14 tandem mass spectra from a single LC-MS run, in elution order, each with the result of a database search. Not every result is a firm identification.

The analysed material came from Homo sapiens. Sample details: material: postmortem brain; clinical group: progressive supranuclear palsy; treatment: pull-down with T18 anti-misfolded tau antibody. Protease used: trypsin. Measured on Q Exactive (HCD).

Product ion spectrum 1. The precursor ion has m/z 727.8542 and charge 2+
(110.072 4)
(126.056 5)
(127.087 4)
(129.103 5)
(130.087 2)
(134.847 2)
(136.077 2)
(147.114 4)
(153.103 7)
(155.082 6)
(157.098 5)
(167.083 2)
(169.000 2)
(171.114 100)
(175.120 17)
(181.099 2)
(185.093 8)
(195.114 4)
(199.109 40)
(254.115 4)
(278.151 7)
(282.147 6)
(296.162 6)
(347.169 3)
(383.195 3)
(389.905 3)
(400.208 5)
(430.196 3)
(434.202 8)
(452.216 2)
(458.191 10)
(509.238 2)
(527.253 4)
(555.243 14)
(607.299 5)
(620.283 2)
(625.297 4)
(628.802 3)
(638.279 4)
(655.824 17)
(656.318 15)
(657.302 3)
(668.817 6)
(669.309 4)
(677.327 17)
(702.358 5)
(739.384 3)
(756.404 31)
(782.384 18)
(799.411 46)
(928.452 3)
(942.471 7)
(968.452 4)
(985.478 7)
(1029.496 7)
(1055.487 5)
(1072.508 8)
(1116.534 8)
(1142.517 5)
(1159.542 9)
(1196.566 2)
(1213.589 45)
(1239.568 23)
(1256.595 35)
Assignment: TPPSSGEPPK[+43.0058]SGDR (0.90)
Theoretical neutral mass: 1453.6797 Da; Mass error: +9.7 ppm; Matched intensity: 69%; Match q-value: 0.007; Protein match: Microtubule-associated protein tau (MAPT, P10636); Species: Homo sapiens
Marked peaks: 157.098 (int(PS-CO)) | 167.083 (int(PS-H2O)) | 171.114 (a2) | 175.120 (y1) | 181.099 (b2-H2O) | 185.093 (int(PS)) | 195.114 (int(PP)) | 199.109 (b2) | 278.151 (b3-H2O) | 282.147 (int(PPS)) | 296.162 (b3) | 347.169 (y3) | 383.195 (b4) | 400.208 (y7++) | 434.202 (y4) | 452.216 (b5-H2O) | 458.191 (int(PSSGE)) | 509.238 (b6-H2O) | 527.253 (b6) | 555.243 (int(PPSSGE)) | 620.283 (y12-NH3++) | 625.297 (int(PPK[+43.0058]SGD)) | 628.802 (y12++) | 638.279 (b7-H2O) | 668.817 (y13-NH3++) | 677.327 (y13++) | 702.358 (y6) | 782.384 (y7-NH3) | 799.411 (y7) | 928.452 (y8) | 968.452 (y9-NH3) | 985.478 (y9) | 1055.487 (y10-NH3) | 1072.508 (y10) | 1142.517 (y11-NH3) | 1159.542 (y11) | 1239.568 (y12-NH3) | 1256.595 (y12)

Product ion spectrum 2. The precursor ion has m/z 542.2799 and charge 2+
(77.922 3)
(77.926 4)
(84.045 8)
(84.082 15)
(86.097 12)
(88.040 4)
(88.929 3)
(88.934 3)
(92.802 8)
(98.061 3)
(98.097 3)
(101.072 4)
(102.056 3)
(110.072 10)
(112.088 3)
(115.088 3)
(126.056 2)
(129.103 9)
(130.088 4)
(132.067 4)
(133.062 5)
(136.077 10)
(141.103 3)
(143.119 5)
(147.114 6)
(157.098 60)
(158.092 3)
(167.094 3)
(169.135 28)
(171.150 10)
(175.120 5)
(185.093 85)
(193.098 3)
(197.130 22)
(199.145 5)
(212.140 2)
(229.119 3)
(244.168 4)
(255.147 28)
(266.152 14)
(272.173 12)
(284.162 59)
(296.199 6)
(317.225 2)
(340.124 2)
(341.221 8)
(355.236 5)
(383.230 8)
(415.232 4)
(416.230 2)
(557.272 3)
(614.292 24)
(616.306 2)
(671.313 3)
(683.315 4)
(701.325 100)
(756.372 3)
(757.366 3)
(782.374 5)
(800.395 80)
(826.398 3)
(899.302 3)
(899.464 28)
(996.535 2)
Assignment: SPVVSGD[-18.0106]TSPR (0.60); else SPVVSGDTS[-18.0106]PR (0.20); else SPVVSGDT[-18.0106]SPR (0.10)
Too few site-determining ions to place the modification firmly.
Protein match: Microtubule-associated protein tau (MAPT, P10636); Species: Homo sapiens
Marked peaks, assuming the first: 112.088 (imm R-NH3) | 157.098 (a2) | 158.092 (y1-NH3) | 169.135 (int(PV-CO)) | 171.150 (int(VV-CO)) | 175.120 (y1) | 185.093 (b2) | 197.130 (int(PV)) | 199.145 (int(VV)) | 255.147 (y2-NH3) | 266.152 (b3-H2O) | 272.173 (y2) | 284.162 (b3) | 296.199 (int(PVV)) | 355.236 (a4) | 383.230 (b4) | 557.272 (y5) | 614.292 (y6) | 683.315 (y7-H2O) | 701.325 (y7) | 800.395 (y8) | 899.464 (y9)

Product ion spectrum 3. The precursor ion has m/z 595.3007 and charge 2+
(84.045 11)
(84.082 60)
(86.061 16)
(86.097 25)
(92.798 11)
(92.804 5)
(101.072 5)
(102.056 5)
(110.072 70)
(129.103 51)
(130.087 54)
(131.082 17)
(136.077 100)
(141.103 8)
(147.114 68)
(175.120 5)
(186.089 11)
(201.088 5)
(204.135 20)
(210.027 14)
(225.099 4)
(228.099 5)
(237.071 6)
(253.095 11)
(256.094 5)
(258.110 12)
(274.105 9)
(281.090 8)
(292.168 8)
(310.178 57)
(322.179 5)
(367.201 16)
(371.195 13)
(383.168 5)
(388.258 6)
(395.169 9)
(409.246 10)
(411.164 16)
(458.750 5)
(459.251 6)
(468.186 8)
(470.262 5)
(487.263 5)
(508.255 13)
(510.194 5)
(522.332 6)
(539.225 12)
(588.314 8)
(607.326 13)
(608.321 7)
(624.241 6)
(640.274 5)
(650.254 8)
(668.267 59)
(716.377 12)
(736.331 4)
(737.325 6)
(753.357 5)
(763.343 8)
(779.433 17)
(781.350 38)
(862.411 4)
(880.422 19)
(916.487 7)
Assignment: [+57.0215]-TDHGAEIVYK (0.50); else TD[+57.0215]HGAEIVYK (0.25)
Too few site-determining ions to place the modification firmly.
Marked peaks, assuming the first: 84.045 (imm E-H2O) | 84.082 (imm K-NH3) | 86.097 (imm L/I) | 102.056 (imm E) | 110.072 (imm H) | 129.103 (y1-H2O) | 130.087 (y1-NH3) | 131.082 (a1) | 136.077 (imm Y) | 147.114 (y1) | 201.088 (int(AE)) | 225.099 (int(DH-CO)) | 253.095 (int(DH)) | 256.094 (b2-H2O) | 258.110 (int(GAE)) | 274.105 (b2) | 292.168 (y2-H2O) | 310.178 (y2) | 371.195 (int(GAEI)) | 383.168 (a3) | 395.169 (int(HGAE)) | 409.246 (y3) | 411.164 (b3) | 458.750 (y8++) | 468.186 (b4) | 522.332 (y4) | 539.225 (b5) | 640.274 (a6) | 650.254 (b6-H2O) | 668.267 (b6) | 753.357 (a7) | 763.343 (b7-H2O) | 779.433 (y7) | 781.350 (b7) | 862.411 (b8-H2O) | 880.422 (b8) | 916.487 (y8)

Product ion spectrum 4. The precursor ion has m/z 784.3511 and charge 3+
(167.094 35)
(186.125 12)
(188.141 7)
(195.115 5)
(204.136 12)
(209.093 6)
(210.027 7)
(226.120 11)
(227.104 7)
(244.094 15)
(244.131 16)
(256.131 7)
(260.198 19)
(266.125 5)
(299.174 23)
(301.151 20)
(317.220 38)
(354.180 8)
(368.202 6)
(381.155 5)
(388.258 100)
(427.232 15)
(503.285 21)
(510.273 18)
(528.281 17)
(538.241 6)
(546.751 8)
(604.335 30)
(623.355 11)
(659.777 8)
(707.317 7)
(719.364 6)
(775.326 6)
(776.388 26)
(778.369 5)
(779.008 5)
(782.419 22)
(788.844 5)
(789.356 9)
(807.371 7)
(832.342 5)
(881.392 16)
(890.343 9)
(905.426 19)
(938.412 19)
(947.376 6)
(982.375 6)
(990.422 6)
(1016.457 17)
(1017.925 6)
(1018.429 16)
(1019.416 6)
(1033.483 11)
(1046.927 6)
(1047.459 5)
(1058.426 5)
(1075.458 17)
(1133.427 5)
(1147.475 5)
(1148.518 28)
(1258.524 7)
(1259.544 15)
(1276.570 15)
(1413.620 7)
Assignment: [+57.0215]-KDQGGYTMHQDQEGDTDAGLK (0.55); else K[+57.0215]DQGGYTMHQDQEGDTDAGLK (0.05)
Too few site-determining ions to place the modification firmly.
Marked peaks, assuming the first: 186.125 (b1) | 244.094 (int(DQ)) | 260.198 (y2) | 266.125 (int(HQ)) | 301.151 (b2) | 317.220 (y3) | 381.155 (int(HQD)) | 388.258 (y4) | 503.285 (y5) | 538.241 (b9++) | 604.335 (y6) | 659.777 (b11++) | 707.317 (y13++) | 719.364 (y7) | 776.388 (y8) | 789.356 (b7-H2O) | 807.371 (b7) | 905.426 (y9) | 938.412 (b8) | 982.375 (b17++) | 1016.457 (y10-NH3) | 1017.925 (b18++) | 1033.483 (y10) | 1058.426 (b9-NH3) | 1075.458 (b9) | 1148.518 (y11) | 1259.544 (y12-NH3) | 1276.570 (y12) | 1413.620 (y13)

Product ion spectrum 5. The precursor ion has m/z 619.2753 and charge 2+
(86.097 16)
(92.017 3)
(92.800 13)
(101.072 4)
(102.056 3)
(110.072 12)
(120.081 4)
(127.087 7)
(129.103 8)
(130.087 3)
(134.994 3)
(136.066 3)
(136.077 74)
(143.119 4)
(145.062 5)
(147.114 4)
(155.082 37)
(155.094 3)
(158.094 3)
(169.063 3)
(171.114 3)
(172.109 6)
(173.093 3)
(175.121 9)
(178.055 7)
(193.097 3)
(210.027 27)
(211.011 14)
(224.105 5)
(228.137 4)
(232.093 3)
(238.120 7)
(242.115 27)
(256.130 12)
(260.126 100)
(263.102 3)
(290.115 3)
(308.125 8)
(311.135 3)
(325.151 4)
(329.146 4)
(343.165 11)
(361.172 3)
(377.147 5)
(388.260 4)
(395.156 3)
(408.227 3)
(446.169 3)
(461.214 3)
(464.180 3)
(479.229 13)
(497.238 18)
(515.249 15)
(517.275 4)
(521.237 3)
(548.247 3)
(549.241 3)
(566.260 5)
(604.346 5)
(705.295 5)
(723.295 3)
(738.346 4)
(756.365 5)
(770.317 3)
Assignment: SGYSSPGSPGTPGS (0.99)
Theoretical neutral mass: 1236.5259 Da; Mass error: +8.2 ppm; Matched intensity: 61%; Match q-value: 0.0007; Protein match: Microtubule-associated protein tau (MAPT, P10636); Species: Homo sapiens
Marked peaks: 127.087 (int(PG-CO)) | 136.077 (imm Y) | 145.062 (b2) | 155.082 (int(PG)) | 238.120 (int(PGT-H2O)) | 242.115 (y3-H2O) | 256.130 (int(PGT)) | 260.126 (y3) | 290.115 (b3-H2O) | 308.125 (b3) | 329.146 (int(SSPG)) | 343.165 (y4-H2O) | 361.172 (y4) | 377.147 (b4-H2O) | 395.156 (b4) | 464.180 (b5-H2O) | 497.238 (y6-H2O) | 515.249 (y6) | 705.295 (b8-H2O) | 723.295 (b8) | 738.346 (y9-H2O) | 756.365 (y9)

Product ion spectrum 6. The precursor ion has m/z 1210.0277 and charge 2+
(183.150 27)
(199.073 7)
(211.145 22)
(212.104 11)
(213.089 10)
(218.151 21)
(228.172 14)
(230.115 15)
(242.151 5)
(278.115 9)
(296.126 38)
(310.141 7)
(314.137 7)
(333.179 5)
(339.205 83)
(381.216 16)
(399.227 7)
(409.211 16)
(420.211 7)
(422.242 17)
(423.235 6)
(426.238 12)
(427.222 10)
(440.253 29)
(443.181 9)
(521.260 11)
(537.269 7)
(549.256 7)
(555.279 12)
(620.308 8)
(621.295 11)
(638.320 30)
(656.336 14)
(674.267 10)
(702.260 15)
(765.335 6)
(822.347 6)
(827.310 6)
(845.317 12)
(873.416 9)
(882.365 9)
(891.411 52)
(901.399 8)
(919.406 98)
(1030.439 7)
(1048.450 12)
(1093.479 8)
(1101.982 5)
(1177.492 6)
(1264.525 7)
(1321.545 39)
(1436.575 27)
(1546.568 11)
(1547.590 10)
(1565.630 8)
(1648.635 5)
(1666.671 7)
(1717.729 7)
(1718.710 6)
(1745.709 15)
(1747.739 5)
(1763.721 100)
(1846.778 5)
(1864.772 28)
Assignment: ESPLQTPTEDGSEEPGSET[+27.9949]SDAK (0.50); else ESPLQTPTEDGSEEPGS[+27.9949]ETSDAK (0.35)
Too few site-determining ions to place the modification firmly.
Protein match: Microtubule-associated protein tau (MAPT, P10636); Species: Homo sapiens
Marked peaks, assuming the first: 183.150 (int(PL-CO)) | 199.073 (b2-H2O) | 211.145 (int(PL)) | 212.104 (int(QT-H2O)) | 218.151 (y2) | 230.115 (int(QT)) | 242.151 (int(LQ)) | 296.126 (b3-H2O) | 314.137 (b3) | 333.179 (y3) | 339.205 (int(PLQ)) | 399.227 (a4) | 409.211 (b4-H2O) | 420.211 (y4) | 426.238 (int(SPLQ)) | 427.222 (b4) | 440.253 (int(PLQT)) | 443.181 (int(PTED)) | 537.269 (b5-H2O) | 549.256 (y5) | 555.279 (b5) | 638.320 (b6-H2O) | 656.336 (b6) | 765.335 (y7) | 822.347 (y8) | 882.365 (y17++) | 901.399 (y9-H2O) | 919.406 (y9) | 1030.439 (y10-H2O) | 1048.450 (y10) | 1093.479 (y21-NH3++) | 1101.982 (y21++) | 1177.492 (y11) | 1264.525 (y12) | 1321.545 (y13) | 1436.575 (y14) | 1565.630 (y15) | 1666.671 (y16) | 1745.709 (y17-H2O) | 1763.721 (y17) | 1864.772 (y18)

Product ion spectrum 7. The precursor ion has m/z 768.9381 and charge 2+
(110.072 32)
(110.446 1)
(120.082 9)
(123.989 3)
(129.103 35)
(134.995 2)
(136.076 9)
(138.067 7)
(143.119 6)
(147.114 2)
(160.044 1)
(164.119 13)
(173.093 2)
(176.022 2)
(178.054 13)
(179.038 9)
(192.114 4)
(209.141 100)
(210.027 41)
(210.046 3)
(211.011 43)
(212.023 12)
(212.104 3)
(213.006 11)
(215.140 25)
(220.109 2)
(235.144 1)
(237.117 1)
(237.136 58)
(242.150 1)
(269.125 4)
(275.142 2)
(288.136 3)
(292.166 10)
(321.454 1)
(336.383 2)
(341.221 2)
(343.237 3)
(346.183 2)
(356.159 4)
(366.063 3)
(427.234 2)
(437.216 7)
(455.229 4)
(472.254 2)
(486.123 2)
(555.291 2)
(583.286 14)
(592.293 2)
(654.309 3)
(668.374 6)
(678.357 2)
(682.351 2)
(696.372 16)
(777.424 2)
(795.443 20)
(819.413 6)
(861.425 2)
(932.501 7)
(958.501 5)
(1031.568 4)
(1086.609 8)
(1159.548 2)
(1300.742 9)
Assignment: HVPGGGSVQIVYKPV (0.99)
Theoretical neutral mass: 1535.8460 Da; Mass error: +10.2 ppm; Matched intensity: 46%; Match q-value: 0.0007; Protein match: Microtubule-associated protein tau (MAPT, P10636); Species: Homo sapiens
Marked peaks: 110.072 (imm H) | 136.076 (imm Y) | 209.141 (a2) | 212.104 (int(PGG)) | 215.140 (y2) | 237.136 (b2) | 242.150 (int(QI)) | 269.125 (int(PGGG)) | 292.166 (int(YK)) | 341.221 (int(VQI)) | 343.237 (y3) | 346.183 (b8++) | 356.159 (int(PGGGS)) | 455.229 (int(PGGGSV)) | 592.293 (b7) | 819.413 (b9) | 932.501 (b10) | 1031.568 (b11) | 1300.742 (y13)

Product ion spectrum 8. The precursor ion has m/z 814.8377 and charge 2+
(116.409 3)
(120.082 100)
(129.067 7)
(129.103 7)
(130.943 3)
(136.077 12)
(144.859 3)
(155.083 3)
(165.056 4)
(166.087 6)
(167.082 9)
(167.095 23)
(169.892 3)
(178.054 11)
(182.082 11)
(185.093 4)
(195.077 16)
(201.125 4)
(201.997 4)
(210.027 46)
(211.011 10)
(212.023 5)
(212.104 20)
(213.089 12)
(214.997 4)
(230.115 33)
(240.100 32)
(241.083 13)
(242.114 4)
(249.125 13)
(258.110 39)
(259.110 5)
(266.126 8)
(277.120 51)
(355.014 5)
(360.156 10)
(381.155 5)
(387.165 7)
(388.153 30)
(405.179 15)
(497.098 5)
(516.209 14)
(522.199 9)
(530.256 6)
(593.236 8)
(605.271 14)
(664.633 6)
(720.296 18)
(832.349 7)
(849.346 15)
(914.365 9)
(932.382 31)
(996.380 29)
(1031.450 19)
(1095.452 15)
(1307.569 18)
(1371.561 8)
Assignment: QEFEVM[+15.9949]EDHAGTYG (0.99)
Theoretical neutral mass: 1627.6461 Da; Mass error: +9.1 ppm; Matched intensity: 66%; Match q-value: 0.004; Protein match: Microtubule-associated protein tau (MAPT, P10636); Species: Homo sapiens
Marked peaks: 120.082 (imm F) | 129.067 (int(AG)) | 136.077 (imm Y) | 230.115 (a2) | 240.100 (b2-H2O) | 241.083 (b2-NH3) | 249.125 (int(EF-CO)) | 258.110 (b2) | 259.110 (int(EF-H2O)) | 266.126 (int(HAG)) | 277.120 (int(EF)) | 381.155 (int(DHAG)) | 387.165 (b3-H2O) | 388.153 (b3-NH3) | 405.179 (b3) | 516.209 (b4-H2O) | 605.271 (y6) | 720.296 (y7) | 849.346 (y8) | 932.382 (y9-CH4SO) | 996.380 (y9) | 1031.450 (y10-CH4SO) | 1095.452 (y10) | 1307.569 (y12-CH4SO) | 1371.561 (y12)

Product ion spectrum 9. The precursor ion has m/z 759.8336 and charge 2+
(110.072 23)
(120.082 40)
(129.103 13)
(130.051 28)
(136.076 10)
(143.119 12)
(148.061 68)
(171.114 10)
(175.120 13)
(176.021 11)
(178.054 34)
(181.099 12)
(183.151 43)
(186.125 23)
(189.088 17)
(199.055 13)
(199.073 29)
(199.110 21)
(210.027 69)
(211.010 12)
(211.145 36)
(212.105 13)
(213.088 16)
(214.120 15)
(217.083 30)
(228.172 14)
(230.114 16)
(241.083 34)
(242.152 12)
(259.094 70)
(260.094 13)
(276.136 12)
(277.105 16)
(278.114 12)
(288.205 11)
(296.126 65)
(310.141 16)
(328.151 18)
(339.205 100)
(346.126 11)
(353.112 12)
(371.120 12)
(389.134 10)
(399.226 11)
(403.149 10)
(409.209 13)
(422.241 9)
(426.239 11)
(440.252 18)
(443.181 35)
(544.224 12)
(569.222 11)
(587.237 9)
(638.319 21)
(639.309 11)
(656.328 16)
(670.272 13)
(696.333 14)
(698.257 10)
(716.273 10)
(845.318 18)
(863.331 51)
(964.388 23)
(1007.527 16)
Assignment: ESPLQTPTEDGSEE (0.90)
Theoretical neutral mass: 1517.6369 Da; Mass error: +10.3 ppm; Matched intensity: 51%; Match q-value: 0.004; Protein match: Microtubule-associated protein tau (MAPT, P10636); Species: Homo sapiens
Marked peaks: 130.051 (y1-H2O) | 148.061 (y1) | 189.088 (a2) | 199.073 (b2-H2O) | 217.083 (b2) | 259.094 (y2-H2O) | 277.105 (y2) | 296.126 (b3-H2O) | 310.141 (int(PTE-H2O)) | 328.151 (int(PTE)) | 339.205 (int(PLQ)) | 346.126 (y3-H2O) | 389.134 (int(EDGS)) | 403.149 (y4-H2O) | 409.209 (b4-H2O) | 426.239 (int(SPLQ)) | 440.252 (int(PLQT)) | 443.181 (int(PTED)) | 587.237 (int(PTEDGS)) | 638.319 (b6-H2O) | 639.309 (b6-NH3) | 656.328 (b6) | 845.318 (y8-H2O) | 863.331 (y8) | 964.388 (y9)

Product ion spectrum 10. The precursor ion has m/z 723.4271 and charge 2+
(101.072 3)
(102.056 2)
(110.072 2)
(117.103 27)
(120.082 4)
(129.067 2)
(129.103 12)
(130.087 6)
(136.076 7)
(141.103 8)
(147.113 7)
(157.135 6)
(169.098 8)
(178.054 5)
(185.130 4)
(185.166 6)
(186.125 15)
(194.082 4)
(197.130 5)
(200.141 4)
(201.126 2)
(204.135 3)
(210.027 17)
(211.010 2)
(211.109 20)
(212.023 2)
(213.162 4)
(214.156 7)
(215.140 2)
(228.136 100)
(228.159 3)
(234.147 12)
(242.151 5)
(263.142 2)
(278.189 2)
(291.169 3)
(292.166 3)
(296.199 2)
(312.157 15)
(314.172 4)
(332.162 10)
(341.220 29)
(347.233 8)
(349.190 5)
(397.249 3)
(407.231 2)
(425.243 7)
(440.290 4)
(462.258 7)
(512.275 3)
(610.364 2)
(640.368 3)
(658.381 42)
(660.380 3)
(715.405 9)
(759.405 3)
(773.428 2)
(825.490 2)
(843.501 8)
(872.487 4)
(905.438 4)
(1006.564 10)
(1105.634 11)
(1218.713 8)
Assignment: VQIVYK[+57.0215]PVDLSK (0.75)
Marked peaks: 101.072 (imm Q) | 129.103 (y1-H2O) | 130.087 (y1-NH3) | 136.076 (imm Y) | 147.113 (y1) | 185.166 (int(IV-CO)) | 197.130 (int(PV)) | 200.141 (a2) | 201.126 (int(LS)) | 211.109 (b2-NH3) | 213.162 (int(IV)) | 214.156 (int(QI-CO)) | 228.136 (b2) | 234.147 (y2) | 242.151 (int(QI)) | 263.142 (int(VY)) | 312.157 (int(PVD)) | 341.220 (b3) | 347.233 (y3) | 349.190 (int(YK[+57.0215])) | 425.243 (int(PVDL)) | 440.290 (b4) | 462.258 (y4) | 512.275 (int(PVDLS)) | 640.368 (y6-H2O) | 658.381 (y6) | 825.490 (y7-H2O) | 843.501 (y7) | 1006.564 (y8) | 1105.634 (y9) | 1218.713 (y10)

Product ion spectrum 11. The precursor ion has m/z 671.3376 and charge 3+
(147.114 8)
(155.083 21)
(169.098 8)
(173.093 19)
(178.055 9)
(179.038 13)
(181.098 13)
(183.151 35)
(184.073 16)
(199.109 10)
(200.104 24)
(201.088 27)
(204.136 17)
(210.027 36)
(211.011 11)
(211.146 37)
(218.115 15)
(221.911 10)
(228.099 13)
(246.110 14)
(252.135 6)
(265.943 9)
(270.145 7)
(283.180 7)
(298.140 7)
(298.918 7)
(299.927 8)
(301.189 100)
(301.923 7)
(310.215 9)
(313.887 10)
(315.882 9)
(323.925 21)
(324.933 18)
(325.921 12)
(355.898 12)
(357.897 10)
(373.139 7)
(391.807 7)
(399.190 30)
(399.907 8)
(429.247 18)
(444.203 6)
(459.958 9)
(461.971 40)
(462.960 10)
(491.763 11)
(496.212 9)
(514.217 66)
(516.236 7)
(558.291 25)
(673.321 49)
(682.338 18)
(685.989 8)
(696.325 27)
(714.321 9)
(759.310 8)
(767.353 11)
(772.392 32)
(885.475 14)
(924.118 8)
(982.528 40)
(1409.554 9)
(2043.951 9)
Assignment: [+57.0215]-STPTAEDVTAPLVDEGAPGK (0.75)
Marked peaks: 147.114 (y1) | 204.136 (y2) | 218.115 (a2) | 228.099 (b2-H2O) | 246.110 (b2) | 252.135 (int(PTA-H2O)) | 270.145 (int(PTA)) | 283.180 (y3-H2O) | 301.189 (y3) | 310.215 (int(PLV)) | 373.139 (int(DEGA)) | 399.190 (int(PTAE)) | 429.247 (y5) | 444.203 (b4) | 491.763 (y10++) | 514.217 (int(PTAED)) | 558.291 (y6) | 673.321 (y7) | 759.310 (b7) | 772.392 (y8) | 885.475 (y9) | 982.528 (y10)

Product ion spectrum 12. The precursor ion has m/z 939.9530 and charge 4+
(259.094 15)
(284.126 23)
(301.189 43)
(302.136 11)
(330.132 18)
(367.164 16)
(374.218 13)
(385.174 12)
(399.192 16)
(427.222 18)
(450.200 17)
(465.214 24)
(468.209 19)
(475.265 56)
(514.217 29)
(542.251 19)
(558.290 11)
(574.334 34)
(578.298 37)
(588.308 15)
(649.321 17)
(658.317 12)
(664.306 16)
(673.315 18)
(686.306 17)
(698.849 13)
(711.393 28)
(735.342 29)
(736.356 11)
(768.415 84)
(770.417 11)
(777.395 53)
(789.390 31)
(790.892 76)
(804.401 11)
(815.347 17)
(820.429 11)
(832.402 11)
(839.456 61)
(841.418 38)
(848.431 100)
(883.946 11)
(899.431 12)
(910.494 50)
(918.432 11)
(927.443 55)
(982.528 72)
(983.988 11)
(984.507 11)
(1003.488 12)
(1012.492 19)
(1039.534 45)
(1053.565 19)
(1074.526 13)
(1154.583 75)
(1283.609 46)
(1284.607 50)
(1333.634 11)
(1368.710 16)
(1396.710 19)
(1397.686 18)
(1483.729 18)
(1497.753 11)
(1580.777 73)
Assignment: AAQPHTEIPEGTTAEEAGIGDTPSLEDEAAGHVTQAR (0.99)
Theoretical neutral mass: 3755.7511 Da; Mass error: +8.5 ppm; Matched intensity: 64%; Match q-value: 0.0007; Protein match: Isoform Tau-C of Microtubule-associated protein tau (MAPT, P10636-5); Species: Homo sapiens
Marked peaks: 259.094 (int(EE)) | 284.126 (int(PEG)) | 302.136 (int(TAE)) | 330.132 (int(AEE)) | 374.218 (y3) | 385.174 (int(PEGT)) | 427.222 (int(PSLE)) | 465.214 (int(PHTE)) | 475.265 (y4) | 542.251 (int(PSLED)) | 574.334 (y5) | 578.298 (int(PHTEI)) | 658.317 (b13-H2O++) | 698.849 (y13++) | 711.393 (y6) | 735.342 (b7) | 768.415 (y7) | 790.892 (y15++) | 832.402 (y16-H2O++) | 839.456 (y8) | 841.418 (y16++) | 848.431 (b8) | 910.494 (y9) | 918.432 (y18-H2O++) | 927.443 (y18++) | 983.988 (y19++) | 1003.488 (y20-H2O++) | 1012.492 (y20++) | 1039.534 (y10) | 1074.526 (b10) | 1283.609 (y12) | 1284.607 (y12 13C) | 1333.634 (b13) | 1483.729 (y14) | 1580.777 (y15)

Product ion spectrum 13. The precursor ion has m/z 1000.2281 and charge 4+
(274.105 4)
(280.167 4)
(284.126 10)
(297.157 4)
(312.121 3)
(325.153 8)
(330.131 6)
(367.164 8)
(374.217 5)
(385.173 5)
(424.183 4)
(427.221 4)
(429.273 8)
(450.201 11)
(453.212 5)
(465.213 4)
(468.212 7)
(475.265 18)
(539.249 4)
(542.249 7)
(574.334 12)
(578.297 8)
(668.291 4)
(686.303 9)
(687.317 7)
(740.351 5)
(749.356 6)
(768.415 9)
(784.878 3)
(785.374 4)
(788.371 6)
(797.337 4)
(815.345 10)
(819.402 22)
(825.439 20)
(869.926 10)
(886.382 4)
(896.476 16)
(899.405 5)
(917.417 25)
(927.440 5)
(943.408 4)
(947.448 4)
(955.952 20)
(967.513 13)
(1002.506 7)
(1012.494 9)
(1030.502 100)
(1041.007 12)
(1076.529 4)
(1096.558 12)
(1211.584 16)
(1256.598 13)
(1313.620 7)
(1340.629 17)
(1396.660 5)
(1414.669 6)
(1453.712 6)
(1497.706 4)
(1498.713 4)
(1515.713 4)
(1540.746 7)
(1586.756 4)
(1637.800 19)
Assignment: no peptide assigned

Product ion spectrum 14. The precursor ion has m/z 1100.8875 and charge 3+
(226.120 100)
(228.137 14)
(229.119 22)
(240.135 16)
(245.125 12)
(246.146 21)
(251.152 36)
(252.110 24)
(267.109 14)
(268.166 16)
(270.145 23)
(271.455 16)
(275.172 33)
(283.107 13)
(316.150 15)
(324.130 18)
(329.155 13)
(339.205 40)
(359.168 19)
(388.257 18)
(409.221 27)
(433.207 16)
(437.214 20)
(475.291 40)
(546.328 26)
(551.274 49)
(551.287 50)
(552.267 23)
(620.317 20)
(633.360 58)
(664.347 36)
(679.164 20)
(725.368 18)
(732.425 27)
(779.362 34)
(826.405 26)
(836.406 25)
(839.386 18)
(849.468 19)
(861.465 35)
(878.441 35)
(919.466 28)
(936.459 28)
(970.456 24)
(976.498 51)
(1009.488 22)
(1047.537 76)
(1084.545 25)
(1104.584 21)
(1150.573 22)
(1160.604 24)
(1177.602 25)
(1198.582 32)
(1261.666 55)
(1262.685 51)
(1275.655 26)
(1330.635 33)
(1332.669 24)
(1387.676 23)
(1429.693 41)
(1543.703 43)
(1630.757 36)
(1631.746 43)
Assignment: unassigned